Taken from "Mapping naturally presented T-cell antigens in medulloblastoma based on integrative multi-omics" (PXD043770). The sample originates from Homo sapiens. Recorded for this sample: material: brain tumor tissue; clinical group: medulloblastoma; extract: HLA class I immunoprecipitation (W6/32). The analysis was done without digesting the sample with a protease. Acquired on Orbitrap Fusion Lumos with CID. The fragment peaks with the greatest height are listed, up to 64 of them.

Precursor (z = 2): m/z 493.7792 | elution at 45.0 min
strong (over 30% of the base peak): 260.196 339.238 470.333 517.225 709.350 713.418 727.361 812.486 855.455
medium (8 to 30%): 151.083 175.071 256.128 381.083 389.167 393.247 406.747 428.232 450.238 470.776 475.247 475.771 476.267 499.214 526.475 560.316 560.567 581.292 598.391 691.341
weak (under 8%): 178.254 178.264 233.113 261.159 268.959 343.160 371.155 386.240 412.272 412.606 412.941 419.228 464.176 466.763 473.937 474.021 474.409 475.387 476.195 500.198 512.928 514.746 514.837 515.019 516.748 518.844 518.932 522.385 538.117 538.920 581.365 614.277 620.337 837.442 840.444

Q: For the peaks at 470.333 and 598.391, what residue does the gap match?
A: Observed 128.058, residue mass 128.059, matched to glutamine (Q).

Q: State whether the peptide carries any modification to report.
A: No, there is none to report.

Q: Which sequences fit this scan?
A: SSVDQPLKI
Estimated probability: 0.99

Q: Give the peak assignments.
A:
175.07	b2
256.13	b3-H2O
260.20	y2
339.24	int. PLK
343.16	int. VDQ
371.16	b4-H2O
389.17	b4
406.75	y7²⁺
419.23	b8-H2O²⁺
428.23	b8²⁺
470.33	y4
499.21	b5-H2O
500.20	b5-NH3
517.23	b5
581.37	y5-NH3
598.39	y5
614.28	b6
709.35	b7-H2O
713.42	y6
727.36	b7
812.49	y7
837.44	b8-H2O
855.46	b8

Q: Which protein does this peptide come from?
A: F-actin-capping protein subunit beta (CAPZB, P47756), residues 41 to 49.

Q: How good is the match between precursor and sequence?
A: The calculated value is m/z 493.7795, and the resulting error is -0.6 ppm.

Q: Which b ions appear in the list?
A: b2, b4, b5, b6, b7 and b8.

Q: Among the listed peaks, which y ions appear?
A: y2, y4, y5, y6 and y7.